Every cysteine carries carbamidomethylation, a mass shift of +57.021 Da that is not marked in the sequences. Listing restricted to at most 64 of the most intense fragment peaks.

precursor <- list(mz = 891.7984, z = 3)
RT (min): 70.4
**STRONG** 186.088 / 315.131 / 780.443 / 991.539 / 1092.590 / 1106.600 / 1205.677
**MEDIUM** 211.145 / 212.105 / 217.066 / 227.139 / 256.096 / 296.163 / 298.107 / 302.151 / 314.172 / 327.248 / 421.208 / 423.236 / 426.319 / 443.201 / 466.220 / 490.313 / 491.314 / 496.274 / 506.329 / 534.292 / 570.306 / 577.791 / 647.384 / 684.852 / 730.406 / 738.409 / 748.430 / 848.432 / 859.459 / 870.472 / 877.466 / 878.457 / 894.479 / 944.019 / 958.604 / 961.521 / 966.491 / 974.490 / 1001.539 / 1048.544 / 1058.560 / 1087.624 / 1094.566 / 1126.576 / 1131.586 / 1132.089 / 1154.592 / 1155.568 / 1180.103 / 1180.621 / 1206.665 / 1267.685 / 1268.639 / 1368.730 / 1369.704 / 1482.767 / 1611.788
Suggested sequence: NAEPPPELLTENYITPNPIFFTR
Match probability: 0.99
Elemental formula: C124H185N29O37; Precursor error: +9.3 ppm; Backbone bonds with an ion: 13 of 22; Protein: Sulfite oxidase, mitochondrial (SUOX, P51687); Location: 195-217; Organism: Homo sapiens; Neutral mass: 2672.373 Da
Explained peaks:
186.088: b2
211.145: internal PI
212.105: internal PN
298.107: b3-17
315.131: b3
421.208: internal EPPP
423.236: y3
496.274: y8^2
534.292: internal PPPEL
570.306: y4
780.443: y6
848.432: b8
877.466: y7-17
894.479: y7
961.521: y16-17^2
991.539: y8
1092.590: y9
1131.586: y19^2
1132.089: y19^2 M+1
1180.103: y20^2
1205.677: y10
1368.730: y11
1482.767: y12

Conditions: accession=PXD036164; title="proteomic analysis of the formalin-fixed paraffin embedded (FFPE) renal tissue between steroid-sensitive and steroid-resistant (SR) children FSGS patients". The biological source of the sample is Homo sapiens. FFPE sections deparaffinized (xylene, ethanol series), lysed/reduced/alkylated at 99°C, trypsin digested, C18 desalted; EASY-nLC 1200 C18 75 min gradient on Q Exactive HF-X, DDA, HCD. Cleavage enzyme: trypsin. Ions fragmented via HCD.